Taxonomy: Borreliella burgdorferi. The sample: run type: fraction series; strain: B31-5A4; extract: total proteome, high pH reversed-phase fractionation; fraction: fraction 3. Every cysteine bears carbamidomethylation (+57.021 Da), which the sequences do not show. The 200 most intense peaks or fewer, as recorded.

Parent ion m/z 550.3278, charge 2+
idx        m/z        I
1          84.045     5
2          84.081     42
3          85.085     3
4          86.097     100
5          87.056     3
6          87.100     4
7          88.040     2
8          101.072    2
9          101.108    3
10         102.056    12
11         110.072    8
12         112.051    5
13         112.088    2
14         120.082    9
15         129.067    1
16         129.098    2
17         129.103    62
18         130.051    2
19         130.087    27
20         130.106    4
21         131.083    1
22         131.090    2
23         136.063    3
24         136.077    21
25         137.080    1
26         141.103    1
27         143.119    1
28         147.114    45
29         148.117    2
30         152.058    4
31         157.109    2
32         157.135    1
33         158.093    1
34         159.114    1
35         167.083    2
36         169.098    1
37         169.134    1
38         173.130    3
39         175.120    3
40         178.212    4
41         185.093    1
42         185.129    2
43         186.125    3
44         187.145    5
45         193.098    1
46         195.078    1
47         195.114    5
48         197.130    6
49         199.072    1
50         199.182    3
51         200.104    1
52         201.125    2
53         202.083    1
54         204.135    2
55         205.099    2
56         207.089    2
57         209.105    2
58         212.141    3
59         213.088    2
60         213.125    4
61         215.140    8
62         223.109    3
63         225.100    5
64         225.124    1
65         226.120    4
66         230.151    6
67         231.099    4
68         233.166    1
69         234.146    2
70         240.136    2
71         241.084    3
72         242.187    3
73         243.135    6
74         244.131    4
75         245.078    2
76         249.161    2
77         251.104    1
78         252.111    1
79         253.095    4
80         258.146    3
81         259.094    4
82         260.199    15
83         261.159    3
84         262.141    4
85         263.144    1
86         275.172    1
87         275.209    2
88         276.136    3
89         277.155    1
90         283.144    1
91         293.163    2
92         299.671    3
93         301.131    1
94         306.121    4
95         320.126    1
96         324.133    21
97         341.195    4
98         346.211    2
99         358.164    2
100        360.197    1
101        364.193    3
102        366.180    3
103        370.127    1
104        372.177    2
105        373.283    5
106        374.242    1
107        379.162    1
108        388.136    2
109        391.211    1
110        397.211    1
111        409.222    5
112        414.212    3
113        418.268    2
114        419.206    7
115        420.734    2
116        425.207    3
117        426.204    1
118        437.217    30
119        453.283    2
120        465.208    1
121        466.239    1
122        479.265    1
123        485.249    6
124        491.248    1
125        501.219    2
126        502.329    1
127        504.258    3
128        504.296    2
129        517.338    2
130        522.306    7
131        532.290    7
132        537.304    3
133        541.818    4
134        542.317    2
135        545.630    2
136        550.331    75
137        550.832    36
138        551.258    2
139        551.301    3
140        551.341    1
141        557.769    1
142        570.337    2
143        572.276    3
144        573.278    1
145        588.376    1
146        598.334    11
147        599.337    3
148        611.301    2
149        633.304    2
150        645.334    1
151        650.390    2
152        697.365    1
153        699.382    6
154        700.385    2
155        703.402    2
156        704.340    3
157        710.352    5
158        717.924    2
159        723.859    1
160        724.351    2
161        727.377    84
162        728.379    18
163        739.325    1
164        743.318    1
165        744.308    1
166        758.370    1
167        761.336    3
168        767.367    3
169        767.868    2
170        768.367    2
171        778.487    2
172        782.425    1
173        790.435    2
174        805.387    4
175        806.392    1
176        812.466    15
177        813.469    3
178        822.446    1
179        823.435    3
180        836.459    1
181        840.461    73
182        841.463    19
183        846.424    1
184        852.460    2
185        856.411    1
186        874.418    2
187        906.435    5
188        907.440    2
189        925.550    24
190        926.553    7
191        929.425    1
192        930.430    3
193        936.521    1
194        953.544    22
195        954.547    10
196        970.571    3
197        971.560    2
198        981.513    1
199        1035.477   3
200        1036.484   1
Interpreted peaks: -
Proposed sequence: not identified